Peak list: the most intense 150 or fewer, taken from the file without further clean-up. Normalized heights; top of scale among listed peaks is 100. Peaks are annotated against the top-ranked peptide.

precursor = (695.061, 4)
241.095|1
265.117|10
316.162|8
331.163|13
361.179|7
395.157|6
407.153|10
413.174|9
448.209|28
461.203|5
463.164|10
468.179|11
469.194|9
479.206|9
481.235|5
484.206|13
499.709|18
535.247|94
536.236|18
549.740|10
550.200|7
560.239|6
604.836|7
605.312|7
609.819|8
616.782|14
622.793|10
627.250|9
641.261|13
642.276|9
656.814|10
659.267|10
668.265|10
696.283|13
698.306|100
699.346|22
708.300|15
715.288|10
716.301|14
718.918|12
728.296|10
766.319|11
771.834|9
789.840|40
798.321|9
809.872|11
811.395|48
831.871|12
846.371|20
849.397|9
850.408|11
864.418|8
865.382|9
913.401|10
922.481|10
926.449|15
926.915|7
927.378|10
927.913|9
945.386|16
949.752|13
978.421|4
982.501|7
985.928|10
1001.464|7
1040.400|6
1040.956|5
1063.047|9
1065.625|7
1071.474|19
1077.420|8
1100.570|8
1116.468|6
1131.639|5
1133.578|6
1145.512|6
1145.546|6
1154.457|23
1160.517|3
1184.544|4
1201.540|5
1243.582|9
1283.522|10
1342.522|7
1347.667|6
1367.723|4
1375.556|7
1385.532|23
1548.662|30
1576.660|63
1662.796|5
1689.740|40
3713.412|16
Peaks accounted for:
* 361.179 = y_3
* 448.209 = y_4
* 535.247 = y_5
* 536.236 = y_9-NH3²⁺
* 698.306 = y_6
* 715.288 = b_11²⁺
* 798.321 = b_6
* 811.395 = y_7
* 831.871 = y_14-NH3²⁺
* 913.401 = y_15-NH3²⁺
* 926.915 = b_14²⁺
* 1071.474 = y_9-NH3
* 1184.544 = y_10-NH3
* 1283.522 = b_10-NH3
* 1548.662 = a_12
* 1576.660 = b_12
* 1662.796 = y_14-NH3
* 1689.740 = b_13
Potential peptides:
- NEKC[Carbamidomethyl]HEHYTTEFLYNLYSSEGR, 90%
Modifications: carbamidomethylation on C4 | Molecular formula: C121H173N33O41S | Share of listed intensity explained: 40% | Backbone bonds with an ion: 10 of 21 | Protein: ATP-dependent 6-phosphofructokinase, liver type (Pfkl, P12382) | Protein's organism: Mus musculus | Observed mass: 2776.215 Da | Order taken from the database: N1-E6, H7-E11, E20-R22

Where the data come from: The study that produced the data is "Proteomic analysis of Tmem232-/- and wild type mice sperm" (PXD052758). The biological source of the sample is Mus musculus. Recorded for this sample: material: sperm from caudal epididymis; time: 8 weeks old; multiplexed genotypes: Tmem232 knockout and wild type. Protein digestion was performed with trypsin. The spectra were recorded on timsTOF Pro. The peak lists were processed by MaxQuant, which moves fragments of known charge to their 1+ m/z.